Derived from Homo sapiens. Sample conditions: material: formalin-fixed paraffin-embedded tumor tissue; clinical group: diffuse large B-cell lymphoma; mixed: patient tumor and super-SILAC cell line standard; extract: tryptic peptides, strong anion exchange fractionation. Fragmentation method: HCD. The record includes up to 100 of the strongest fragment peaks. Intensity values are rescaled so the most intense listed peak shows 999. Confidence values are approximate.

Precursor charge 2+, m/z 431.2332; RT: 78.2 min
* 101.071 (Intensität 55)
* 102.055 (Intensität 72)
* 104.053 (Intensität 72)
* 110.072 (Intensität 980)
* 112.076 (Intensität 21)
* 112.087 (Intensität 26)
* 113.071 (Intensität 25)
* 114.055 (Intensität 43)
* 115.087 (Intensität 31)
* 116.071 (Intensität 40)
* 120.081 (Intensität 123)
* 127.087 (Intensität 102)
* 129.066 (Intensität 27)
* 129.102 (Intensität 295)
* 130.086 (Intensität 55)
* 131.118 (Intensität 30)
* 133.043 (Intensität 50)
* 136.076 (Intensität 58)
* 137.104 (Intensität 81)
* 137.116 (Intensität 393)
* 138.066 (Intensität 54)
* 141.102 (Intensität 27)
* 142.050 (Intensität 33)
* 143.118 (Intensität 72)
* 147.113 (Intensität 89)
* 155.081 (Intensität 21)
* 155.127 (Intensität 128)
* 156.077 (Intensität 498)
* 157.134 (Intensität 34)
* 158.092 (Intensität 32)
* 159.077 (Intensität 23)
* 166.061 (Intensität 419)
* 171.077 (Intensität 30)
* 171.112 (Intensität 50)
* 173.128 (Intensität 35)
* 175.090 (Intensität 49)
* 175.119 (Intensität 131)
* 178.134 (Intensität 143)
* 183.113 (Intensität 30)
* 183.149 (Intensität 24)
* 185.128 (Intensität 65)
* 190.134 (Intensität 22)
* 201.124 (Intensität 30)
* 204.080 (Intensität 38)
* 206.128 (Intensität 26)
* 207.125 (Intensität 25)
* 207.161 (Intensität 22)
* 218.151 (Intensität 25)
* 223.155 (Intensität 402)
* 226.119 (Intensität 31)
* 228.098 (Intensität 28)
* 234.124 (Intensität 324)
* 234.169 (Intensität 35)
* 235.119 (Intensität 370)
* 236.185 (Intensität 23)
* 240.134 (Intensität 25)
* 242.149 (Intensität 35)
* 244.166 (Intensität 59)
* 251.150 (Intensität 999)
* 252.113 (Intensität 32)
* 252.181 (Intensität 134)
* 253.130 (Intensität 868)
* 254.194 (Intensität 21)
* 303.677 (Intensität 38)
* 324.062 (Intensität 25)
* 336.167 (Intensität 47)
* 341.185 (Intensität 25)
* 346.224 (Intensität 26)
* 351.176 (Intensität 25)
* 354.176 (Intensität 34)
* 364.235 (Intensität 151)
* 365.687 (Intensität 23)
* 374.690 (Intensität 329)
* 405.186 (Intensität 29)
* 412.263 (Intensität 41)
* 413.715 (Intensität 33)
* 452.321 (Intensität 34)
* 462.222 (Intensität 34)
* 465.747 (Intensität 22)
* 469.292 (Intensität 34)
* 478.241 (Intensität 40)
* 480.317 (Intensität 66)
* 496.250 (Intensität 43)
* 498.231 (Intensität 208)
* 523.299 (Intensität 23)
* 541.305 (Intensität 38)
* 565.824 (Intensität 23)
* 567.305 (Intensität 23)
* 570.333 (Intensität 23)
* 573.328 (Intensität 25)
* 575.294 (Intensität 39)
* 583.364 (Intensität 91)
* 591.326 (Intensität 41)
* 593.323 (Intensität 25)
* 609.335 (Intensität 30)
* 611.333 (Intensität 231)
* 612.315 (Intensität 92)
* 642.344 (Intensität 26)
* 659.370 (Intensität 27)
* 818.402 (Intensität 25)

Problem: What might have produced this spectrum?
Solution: LHLGSTPH
Match confidence: confident, 99%

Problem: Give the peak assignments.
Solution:
mz,ion
110.07,immonium H
138.07,y1-H2O
143.12,internal LG-CO
156.08,y1
171.11,internal LG
223.16,a2
235.12,y2-H2O
251.15,b2
253.13,y2
336.17,y3-H2O
346.22,b3-H2O
354.18,y3
364.24,b3
365.69,y7-H2O++
374.69,y7++
498.23,y5
591.33,b6-H2O
609.34,b6

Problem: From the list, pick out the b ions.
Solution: b2, b3 and b6.